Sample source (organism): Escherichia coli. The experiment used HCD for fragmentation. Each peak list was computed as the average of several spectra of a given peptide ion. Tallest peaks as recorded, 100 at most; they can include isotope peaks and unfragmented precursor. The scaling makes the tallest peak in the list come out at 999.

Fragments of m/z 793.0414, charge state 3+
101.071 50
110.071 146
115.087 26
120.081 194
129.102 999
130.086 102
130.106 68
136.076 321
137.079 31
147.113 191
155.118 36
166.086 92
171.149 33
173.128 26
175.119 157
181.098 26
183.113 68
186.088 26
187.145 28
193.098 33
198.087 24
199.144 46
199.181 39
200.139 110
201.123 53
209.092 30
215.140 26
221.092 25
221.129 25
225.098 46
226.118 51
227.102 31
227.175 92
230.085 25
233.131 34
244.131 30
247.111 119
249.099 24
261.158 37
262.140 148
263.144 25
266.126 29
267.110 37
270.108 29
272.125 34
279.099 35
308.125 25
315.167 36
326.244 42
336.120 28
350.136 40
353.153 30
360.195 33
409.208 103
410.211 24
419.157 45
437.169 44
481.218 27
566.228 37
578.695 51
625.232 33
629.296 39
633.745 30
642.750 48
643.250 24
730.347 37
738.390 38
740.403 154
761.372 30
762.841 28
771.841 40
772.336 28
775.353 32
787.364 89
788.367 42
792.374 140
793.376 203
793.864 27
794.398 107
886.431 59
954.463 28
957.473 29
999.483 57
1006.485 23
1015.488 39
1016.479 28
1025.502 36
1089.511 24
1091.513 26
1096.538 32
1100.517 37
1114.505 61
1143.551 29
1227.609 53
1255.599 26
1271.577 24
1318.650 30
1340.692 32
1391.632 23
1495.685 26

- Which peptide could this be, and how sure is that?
  #1 AKDGYTFVSHQQEVGTGYFDK	almost certain

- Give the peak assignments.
  147.113 = y1, 262.140 = y2, 409.208 = y3, 629.296 = y5, 730.347 = y6, 787.364 = y7, 886.431 = y8, 1015.488 = y9, 1143.551 = y10, 1271.577 = y11, 1495.685 = y13, 1089.511 = y19++, 200.139 = b2, 315.167 = b3, 129.102 = y1-H2O, 130.086 = y1-NH3, 244.131 = y2-H2O, 1391.632 = y12-NH3, 183.113 = b2-NH3, 336.120 = internal DGY, 353.153 = internal SHQ, 437.169 = internal DGYT, 481.218 = internal SHQQ, 101.071 = Q immonium, 110.071 = H immonium, 120.081 = F immonium, 136.076 = Y immonium, 130.106 = y1-H2O isotope, 137.079 = Y immonium isotope, 263.144 = y2 isotope, 410.211 = y3 isotope, 788.367 = y7 isotope, 1016.479 = y9 isotope